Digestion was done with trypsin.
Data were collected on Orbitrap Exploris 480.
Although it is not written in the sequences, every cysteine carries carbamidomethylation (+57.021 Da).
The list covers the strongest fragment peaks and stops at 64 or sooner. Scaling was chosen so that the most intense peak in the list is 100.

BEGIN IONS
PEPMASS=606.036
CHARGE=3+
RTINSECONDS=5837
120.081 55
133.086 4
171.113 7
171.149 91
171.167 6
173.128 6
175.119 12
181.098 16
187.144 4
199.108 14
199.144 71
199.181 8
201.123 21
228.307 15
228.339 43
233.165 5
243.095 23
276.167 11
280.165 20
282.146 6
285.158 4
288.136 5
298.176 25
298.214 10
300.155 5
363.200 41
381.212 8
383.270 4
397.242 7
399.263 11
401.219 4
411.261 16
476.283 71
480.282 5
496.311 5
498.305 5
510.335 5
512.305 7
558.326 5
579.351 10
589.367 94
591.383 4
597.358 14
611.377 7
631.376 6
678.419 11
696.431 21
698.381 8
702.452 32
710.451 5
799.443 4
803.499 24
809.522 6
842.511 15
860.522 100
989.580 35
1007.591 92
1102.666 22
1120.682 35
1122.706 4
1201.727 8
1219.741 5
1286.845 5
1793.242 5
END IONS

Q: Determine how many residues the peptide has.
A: It contains 17 residues.

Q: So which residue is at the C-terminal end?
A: Arginine [R].

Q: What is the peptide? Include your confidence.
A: {"VVVTPTVIFGTLILSTR": "near certain"}

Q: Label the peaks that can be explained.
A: 120.081 [Imm-F]; 171.113 [int TP-CO]; 171.149 [a2]; 173.128 [int VT-CO]; 175.119 [y1]; 181.098 [int TP-H2O]; 199.108 [int TP]; 199.144 [b2]; 201.123 [int VT]; 276.167 [y2]; 280.165 [int VTP-H2O]; 282.146 [int TPT-H2O]; 298.176 [int VTP]; 298.214 [b3]; 300.155 [int TPT]; 363.200 [y3]; 397.242 [int VVTP]; 399.263 [b4]; 411.261 [int PTVI]; 476.283 [y4]; 496.311 [b5]; 558.326 [int PTVIF]; 579.351 [b6-H2O]; 589.367 [y5]; 597.358 [b6]; 678.419 [b7-H2O]; 696.431 [b7]; 702.452 [y6]; 803.499 [y7]; 809.522 [b8]; 842.511 [y8-H2O]; 860.522 [y8]; 989.580 [y9-H2O]; 1007.591 [y9]; 1102.666 [y10-H2O]; 1120.682 [y10]; 1201.727 [y11-H2O]; 1219.741 [y11]

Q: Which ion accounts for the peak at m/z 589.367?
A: The m/z 589.367 peak is y5, meaning the last 5 residues (ILSTR), charge 1+.

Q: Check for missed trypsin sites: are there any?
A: Zero.